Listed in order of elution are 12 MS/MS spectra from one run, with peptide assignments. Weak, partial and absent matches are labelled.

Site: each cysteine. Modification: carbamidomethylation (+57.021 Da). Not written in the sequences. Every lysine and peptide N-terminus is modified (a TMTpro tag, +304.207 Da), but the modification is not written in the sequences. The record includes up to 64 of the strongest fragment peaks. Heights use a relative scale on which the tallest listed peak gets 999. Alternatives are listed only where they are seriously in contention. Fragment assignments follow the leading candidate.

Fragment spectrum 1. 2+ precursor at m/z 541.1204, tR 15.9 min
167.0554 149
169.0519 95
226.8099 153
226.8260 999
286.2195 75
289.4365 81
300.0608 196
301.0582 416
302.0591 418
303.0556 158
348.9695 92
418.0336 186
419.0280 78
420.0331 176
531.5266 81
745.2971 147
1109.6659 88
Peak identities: -
Leading candidate: no confident match
Neutral mass: 1080.226 Da

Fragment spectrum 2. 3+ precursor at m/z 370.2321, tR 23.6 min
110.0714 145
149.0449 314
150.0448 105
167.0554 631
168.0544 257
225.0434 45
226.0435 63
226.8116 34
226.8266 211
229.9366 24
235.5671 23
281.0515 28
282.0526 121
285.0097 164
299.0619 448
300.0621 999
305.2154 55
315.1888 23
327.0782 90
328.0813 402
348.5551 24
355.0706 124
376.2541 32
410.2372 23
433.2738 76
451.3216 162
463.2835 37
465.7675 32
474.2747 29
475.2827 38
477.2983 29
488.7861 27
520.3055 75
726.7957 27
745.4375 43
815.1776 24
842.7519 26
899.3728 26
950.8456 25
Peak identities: -
Leading candidate: not identified
Neutral mass: 1107.674 Da

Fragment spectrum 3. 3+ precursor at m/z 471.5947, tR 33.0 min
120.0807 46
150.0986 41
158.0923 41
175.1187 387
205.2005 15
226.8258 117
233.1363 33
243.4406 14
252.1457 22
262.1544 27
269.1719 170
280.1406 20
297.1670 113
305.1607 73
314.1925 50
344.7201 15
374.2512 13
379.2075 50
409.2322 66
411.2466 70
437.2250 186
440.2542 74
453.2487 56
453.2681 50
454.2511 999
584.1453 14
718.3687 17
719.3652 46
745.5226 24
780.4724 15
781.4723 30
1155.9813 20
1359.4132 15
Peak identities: -
Leading candidate: no peptide assigned
Neutral mass: 1411.762 Da

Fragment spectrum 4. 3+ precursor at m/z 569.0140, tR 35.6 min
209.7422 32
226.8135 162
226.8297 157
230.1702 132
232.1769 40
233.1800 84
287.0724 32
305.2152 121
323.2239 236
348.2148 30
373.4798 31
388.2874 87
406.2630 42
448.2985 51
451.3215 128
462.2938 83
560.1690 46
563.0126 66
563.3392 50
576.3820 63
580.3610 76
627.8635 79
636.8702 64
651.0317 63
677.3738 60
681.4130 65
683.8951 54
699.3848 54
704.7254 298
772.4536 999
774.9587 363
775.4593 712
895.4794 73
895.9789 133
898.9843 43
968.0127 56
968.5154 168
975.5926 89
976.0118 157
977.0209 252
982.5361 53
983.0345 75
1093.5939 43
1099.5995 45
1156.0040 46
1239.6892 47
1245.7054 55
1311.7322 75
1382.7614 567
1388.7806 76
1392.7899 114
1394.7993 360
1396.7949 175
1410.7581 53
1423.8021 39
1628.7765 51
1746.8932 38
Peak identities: y1 451.3215, y2 580.3610, y3 681.4130, y6 968.5154, b3++ 462.2938, b5++ 563.3392, b6++ 627.8635, prec-H2O+++ 563.0126, tag ion 305.2152
Leading candidate: KGETTEK 75%; alternatively something else 25%
Neutral mass: 1704.020 Da

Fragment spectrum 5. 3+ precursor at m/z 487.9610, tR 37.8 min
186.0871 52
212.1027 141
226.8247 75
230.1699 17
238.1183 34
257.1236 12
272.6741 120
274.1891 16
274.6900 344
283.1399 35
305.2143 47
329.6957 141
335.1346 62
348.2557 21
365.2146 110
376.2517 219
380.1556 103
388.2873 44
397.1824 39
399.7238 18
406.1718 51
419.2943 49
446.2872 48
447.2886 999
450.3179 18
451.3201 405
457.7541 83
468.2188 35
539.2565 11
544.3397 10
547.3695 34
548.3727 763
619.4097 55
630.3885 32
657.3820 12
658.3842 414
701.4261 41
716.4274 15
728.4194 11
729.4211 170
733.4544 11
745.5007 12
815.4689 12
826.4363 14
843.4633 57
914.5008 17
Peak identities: -
Leading candidate: no peptide assigned
Neutral mass: 1460.861 Da

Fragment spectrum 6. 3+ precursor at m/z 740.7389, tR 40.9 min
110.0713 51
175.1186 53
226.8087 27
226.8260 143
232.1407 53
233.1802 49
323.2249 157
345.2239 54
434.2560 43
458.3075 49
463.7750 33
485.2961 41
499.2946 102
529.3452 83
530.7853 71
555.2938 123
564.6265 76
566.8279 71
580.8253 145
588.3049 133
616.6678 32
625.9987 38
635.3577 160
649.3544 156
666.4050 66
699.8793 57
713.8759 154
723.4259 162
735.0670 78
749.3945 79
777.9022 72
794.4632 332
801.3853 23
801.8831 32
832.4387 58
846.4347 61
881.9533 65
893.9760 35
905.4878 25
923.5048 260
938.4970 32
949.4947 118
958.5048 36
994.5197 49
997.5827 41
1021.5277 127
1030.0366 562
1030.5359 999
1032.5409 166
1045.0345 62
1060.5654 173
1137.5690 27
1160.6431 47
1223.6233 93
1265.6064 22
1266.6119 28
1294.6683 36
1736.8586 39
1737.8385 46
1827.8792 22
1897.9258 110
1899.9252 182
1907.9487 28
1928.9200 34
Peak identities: -
Leading candidate: unassigned
Neutral mass: 2219.195 Da

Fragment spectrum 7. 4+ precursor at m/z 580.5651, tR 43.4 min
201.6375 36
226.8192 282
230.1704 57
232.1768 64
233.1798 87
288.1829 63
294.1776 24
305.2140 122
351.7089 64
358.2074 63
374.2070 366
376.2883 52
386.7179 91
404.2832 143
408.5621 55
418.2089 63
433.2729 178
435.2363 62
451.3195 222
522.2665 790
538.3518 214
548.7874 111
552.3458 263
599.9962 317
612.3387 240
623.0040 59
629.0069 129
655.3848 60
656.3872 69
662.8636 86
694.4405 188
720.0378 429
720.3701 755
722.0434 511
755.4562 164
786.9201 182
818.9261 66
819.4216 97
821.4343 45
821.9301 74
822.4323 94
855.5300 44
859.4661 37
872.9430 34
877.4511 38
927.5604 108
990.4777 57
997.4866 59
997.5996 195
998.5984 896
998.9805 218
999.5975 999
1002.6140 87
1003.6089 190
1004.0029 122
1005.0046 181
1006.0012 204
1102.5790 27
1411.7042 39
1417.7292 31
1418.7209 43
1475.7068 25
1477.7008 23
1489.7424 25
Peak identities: y3 435.2363, y4 522.2665, y8++ 612.3387, y8+++ 408.5621, y9++ 662.8636, y11++ 786.9201, y13++ 872.9430, b2++ 288.1829, b4++ 374.2070, b7++ 548.7874, b11+++ 599.9962, b12+++ 629.0069, y3-NH3 418.2089, b5-NH3 877.4511, tag ion 305.2140
Leading candidate: NRGDFTTPGKDSPYR 60%; alternatively something else 40%
Neutral mass: 2318.231 Da

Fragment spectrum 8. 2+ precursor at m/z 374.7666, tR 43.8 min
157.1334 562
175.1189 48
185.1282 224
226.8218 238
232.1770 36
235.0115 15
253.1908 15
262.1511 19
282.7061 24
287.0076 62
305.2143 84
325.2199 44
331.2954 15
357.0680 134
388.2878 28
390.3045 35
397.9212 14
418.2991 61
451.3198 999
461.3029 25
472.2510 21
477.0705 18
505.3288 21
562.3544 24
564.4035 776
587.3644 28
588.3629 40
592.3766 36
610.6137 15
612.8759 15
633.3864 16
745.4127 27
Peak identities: -
Leading candidate: unidentified
Neutral mass: 747.519 Da

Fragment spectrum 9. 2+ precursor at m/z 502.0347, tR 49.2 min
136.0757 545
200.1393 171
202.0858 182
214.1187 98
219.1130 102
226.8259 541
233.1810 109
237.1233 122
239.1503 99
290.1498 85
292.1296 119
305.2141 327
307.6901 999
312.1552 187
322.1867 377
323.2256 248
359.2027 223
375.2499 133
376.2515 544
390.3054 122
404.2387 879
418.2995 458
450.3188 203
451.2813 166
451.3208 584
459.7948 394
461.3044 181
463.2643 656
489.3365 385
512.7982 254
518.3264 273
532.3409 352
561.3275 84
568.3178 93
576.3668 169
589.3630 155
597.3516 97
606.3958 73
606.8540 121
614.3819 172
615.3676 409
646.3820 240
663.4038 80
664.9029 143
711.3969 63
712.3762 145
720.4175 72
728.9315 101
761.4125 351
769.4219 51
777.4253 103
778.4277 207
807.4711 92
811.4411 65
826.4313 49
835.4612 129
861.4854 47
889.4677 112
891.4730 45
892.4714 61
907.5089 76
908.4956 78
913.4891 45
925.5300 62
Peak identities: -
Leading candidate: no confident match
Neutral mass: 1002.055 Da

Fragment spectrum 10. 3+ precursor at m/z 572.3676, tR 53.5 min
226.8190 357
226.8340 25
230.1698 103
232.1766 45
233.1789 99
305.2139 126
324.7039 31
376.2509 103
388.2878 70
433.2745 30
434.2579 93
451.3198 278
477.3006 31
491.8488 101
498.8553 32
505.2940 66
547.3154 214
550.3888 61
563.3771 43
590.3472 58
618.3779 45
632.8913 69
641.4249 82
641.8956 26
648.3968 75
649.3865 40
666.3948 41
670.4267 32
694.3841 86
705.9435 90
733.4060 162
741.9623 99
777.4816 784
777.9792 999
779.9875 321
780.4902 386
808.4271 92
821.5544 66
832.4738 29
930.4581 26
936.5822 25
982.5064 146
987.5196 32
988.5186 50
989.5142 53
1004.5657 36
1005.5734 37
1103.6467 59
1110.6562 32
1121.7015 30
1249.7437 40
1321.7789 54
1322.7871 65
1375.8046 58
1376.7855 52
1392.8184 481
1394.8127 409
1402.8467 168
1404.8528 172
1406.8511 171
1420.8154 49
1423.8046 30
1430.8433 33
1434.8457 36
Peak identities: y1 451.3198, y2 550.3888, y3++ 491.8488, y6++ 641.4249, b1 434.2579, b2 505.2940, b3 618.3779, b4 733.4060, b6++ 632.8913, a2 477.3006, tag ion 305.2139
Leading candidate: EALDKVK 90%
Modified residues: only the fixed ones
Theoretical neutral mass: 1714.0811 Da
Intensity explained: 14%
Species: Bdellovibrio bacteriovorus
Neutral mass: 1714.081 Da

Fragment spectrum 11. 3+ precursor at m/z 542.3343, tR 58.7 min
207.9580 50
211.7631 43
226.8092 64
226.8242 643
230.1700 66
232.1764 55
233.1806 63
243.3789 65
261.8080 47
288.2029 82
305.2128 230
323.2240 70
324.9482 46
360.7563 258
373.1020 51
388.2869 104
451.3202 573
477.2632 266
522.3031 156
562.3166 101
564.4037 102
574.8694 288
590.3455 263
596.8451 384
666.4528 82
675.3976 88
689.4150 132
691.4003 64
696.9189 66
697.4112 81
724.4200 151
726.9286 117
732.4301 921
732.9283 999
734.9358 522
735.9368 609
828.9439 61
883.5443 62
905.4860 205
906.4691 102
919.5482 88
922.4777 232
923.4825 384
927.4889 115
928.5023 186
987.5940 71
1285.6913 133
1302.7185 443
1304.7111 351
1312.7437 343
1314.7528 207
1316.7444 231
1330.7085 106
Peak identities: y1 451.3202, y3++ 360.7563, y7++ 574.8694, b2 477.2632, b3 590.3455, b4 689.4150, b6 905.4860, y5-NH3 919.5482, tag ion 305.2128
Leading candidate: GDLVSEIRK 65%; alternatively something else 35%
Neutral mass: 1623.981 Da

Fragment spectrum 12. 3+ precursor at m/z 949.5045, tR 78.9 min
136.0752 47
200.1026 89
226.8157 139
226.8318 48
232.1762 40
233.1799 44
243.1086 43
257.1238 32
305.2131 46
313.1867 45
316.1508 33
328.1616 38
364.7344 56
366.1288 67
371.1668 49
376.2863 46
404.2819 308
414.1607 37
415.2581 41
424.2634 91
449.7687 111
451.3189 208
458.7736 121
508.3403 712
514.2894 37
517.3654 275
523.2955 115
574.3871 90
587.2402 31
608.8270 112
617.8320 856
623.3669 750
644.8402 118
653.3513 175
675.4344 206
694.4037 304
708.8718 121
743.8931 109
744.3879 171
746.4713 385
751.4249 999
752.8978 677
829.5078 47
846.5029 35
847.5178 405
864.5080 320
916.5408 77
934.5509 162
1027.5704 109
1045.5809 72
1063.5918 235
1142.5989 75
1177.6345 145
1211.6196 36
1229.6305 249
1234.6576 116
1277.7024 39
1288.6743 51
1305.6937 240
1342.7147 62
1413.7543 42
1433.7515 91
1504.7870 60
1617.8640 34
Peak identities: -
Leading candidate: no reliable match
Neutral mass: 2845.492 Da

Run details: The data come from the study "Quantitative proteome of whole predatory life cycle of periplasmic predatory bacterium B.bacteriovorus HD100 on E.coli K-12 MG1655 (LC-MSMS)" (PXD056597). Origin (species): Bdellovibrio bacteriovorus HD100. Experimental condition: strain: HD100 and K-12 MG1655; material: cell pellet; genotype: wild type; medium: Ca/HEPES buffer. Digestion enzyme: trypsin. Spectrometer: Orbitrap Fusion Lumos.